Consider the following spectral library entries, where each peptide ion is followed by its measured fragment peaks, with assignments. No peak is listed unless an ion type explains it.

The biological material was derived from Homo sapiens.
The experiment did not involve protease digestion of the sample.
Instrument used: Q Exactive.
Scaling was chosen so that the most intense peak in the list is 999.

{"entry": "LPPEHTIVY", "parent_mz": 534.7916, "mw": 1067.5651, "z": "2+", "ions": [[136.076,207,"immonium Y"],[182.081,363,"y1"],[183.149,382,"a2"],[211.144,220,"b2"],[281.149,236,"y2"],[364.161,80,"internal PEH"],[461.214,113,"internal PPEH"],[465.209,190,"internal PEHT"],[562.261,198,"internal PPEHT"],[578.292,363,"internal PEHTI"],[632.342,99,"y5"],[647.350,324,"a6"],[657.336,384,"b6-H2O"],[675.347,999,"b6"],[677.362,431,"internal PEHTIV"],[760.438,207,"a7"],[770.420,117,"b7-H2O"],[788.426,344,"b7"],[840.430,126,"y7-H2O"],[858.441,452,"y7"],[887.490,121,"b8"],[955.489,409,"y8"]]}
Estimated probability: 99%

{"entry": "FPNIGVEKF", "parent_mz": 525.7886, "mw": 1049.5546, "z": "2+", "ions": [[166.086,141,"y1"],[200.139,73,"internal NI-CO"],[212.103,256,"internal PN"],[217.134,163,"a2"],[228.134,57,"internal NI"],[245.129,123,"b2"],[294.181,173,"y2"],[325.187,130,"internal PNI"],[359.171,121,"b3"],[423.223,141,"y3"],[443.739,73,"y8-NH3++"],[481.277,79,"internal PNIGV"],[522.291,60,"y4"],[579.314,366,"y5"],[600.349,72,"a6"],[610.317,139,"internal PNIGVE"],[628.348,69,"b6"],[692.399,225,"y6"],[757.392,128,"b7"],[789.416,120,"y7-NH3"],[806.443,463,"y7"],[903.493,999,"y8"],[1050.567,140,"precursor"]]}
Estimated probability: 99%

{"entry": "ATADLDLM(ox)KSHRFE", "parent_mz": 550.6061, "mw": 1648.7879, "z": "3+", "ions": [[120.079,78,"immonium F"],[145.097,403,"a2"],[155.081,168,"b2-H2O"],[173.092,370,"b2"],[226.118,76,"y3++"],[344.144,60,"internal DLD"],[415.183,86,"internal ADLD"],[451.231,72,"y3"],[588.295,126,"y4"],[675.321,340,"y5"],[803.418,246,"y6"],[950.448,89,"y7"],[1063.538,265,"y8"],[1114.569,145,"y9-CH4SO"],[1178.565,313,"y9"],[1227.645,208,"y10-CH4SO"],[1291.645,491,"y10"],[1342.667,524,"y11-CH4SO"],[1406.666,676,"y11"],[1413.707,919,"y12-CH4SO"],[1459.692,93,"y12-H2O"],[1477.707,999,"y12"],[1514.768,135,"y13-CH4SO"],[1578.754,170,"y13"]]}
Estimated probability: 99%

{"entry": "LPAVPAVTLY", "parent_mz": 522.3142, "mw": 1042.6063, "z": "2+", "ions": [[182.081,999,"y1"],[183.149,557,"a2"],[211.144,643,"b2"],[381.249,379,"b4"],[549.335,566,"b6"],[648.412,272,"b7"],[731.444,775,"b8-H2O"],[749.454,329,"b8"]]}
Estimated probability: 99%

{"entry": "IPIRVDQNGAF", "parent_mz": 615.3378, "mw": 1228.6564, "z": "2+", "ions": [[166.086,495,"y1"],[183.149,110,"a2"],[211.144,81,"b2"],[237.123,99,"y2"],[367.246,58,"internal PIR"],[581.342,80,"internal PIRVD"],[694.424,204,"b6"],[709.398,93,"internal PIRVDQ"],[822.479,202,"b7"],[906.454,109,"y8"],[936.523,402,"b8"],[965.556,225,"a9"],[976.519,120,"b9-NH3"],[993.548,999,"b9"],[1036.589,360,"a10"],[1047.551,152,"b10-NH3"],[1064.586,514,"b10"],[1099.548,144,"y10-NH3"],[1116.585,507,"y10"]]}
Estimated probability: 99%